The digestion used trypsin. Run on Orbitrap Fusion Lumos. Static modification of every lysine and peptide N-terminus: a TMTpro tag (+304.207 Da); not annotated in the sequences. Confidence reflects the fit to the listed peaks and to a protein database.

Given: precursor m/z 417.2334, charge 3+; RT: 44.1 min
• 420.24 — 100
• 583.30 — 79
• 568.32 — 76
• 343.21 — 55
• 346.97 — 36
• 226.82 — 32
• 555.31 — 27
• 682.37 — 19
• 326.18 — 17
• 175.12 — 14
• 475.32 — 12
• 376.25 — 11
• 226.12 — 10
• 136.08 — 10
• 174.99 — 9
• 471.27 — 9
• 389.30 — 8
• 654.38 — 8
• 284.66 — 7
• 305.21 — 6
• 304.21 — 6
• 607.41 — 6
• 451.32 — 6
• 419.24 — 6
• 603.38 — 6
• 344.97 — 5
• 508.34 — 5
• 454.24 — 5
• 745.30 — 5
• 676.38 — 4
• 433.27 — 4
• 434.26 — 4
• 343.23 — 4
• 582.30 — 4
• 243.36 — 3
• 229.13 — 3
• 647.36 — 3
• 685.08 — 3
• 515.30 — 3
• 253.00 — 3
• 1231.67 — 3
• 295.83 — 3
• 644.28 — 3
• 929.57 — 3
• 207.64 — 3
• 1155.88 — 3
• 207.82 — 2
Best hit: DYVPQPAR [99%]
Formula: C50[13C]7H89N13[15N]2O16
Calculated monoisotopic mass: 1248.6787 Da
Mass error: -0.3 ppm
Explained intensity: 68%
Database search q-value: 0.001
Residues the ladder does not order: P6-A7
Peak annotations: [(175.12, "y1"), (343.21, "y3"), (471.27, "y4"), (568.32, "y5"), (284.66, "y5++"), (420.24, "b1"), (583.30, "b2"), (682.37, "b3"), (229.13, "y2-NH3"), (326.18, "y3-NH3"), (454.24, "y4-NH3"), (555.31, "a2"), (654.38, "a3"), (226.12, "internal-PQ"), (136.08, "imm(Y)"), (305.21, "tag ion")]